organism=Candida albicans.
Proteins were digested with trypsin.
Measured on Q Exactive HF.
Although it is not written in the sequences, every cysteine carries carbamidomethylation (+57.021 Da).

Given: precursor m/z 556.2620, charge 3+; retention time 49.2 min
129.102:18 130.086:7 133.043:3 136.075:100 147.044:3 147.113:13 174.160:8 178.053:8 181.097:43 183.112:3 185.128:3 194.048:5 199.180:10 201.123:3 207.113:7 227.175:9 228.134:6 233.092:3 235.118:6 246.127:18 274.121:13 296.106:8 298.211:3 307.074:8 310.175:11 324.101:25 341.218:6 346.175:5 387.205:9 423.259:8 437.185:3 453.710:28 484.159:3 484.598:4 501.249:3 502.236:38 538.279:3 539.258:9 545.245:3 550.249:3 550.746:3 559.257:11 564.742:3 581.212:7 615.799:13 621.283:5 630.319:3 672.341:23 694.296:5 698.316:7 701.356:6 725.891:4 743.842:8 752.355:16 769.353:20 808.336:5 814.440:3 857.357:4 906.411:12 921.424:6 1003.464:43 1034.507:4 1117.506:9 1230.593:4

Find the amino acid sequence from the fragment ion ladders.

From precursor m/z 556.2620 and charge 3+, the neutral mass comes to 1665.764 Da.

y ladder, read from the C-terminal end, beginning with water plus a proton (19.018):
y1 147.113: +128.095 = K
y2 310.175: +163.062 = Y
y3 423.259: +113.084 = L/I
y5 698.316: +275.057 = a gap that could be C(+57.02) + D
y6 769.353: +71.037 = A
y7 906.411: +137.058 = H
y8 1003.464: +97.053 = P
y9 1117.506: +114.042 = N
y10 1230.593: +113.087 = L/I
Last y ion to whole peptide (MH+): 436.18 = an unread stretch

For the b series, read from the N-terminus and start from a proton (1.007):
b2 324.101: +323.094 = a gap that could be C(+57.02) + Y
b3 437.185: +113.084 = L/I

Sequence with mass gaps: [323.094]LLNPHA[275.057]LYK. Any L could be I.

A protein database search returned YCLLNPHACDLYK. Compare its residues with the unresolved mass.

YC[+57.0215] weighs 323.094, for the gap of 323.094.
C[+57.0215]D weighs 275.058, for the gap of 275.057.
The whole peptide comes to 1665.764 Da, against 1665.764 measured.

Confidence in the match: 99%
Identified fragments:
* 129.102 = y1-18
* 130.086 = y1-17
* 133.043 = imm. C(cam)
* 136.075 = imm. Y
* 147.113 = y1
* 199.180 = internal LL-28
* 227.175 = internal LL
* 228.134 = internal LN
* 235.118 = internal PH
* 246.127 = internal CL-28
* 274.121 = internal CL
* 296.106 = a2
* 310.175 = y2
* 324.101 = b2
* 341.218 = internal LLN
* 387.205 = internal CLL
* 423.259 = y3
* 437.185 = b3
* 453.710 = y7(2+)
* 484.159 = internal HACD
* 501.249 = internal CLLN
* 502.236 = y8(2+)
* 550.746 = y9-17(2+)
* 559.257 = y9(2+)
* 581.212 = internal PHACD
* 615.799 = y10(2+)
* 672.341 = y11(2+)
* 694.296 = internal PHACDL
* 698.316 = y5
* 743.842 = y12-17(2+)
* 752.355 = y12(2+)
* 769.353 = y6
* 906.411 = y7
* 1003.464 = y8
* 1117.506 = y9
* 1230.593 = y10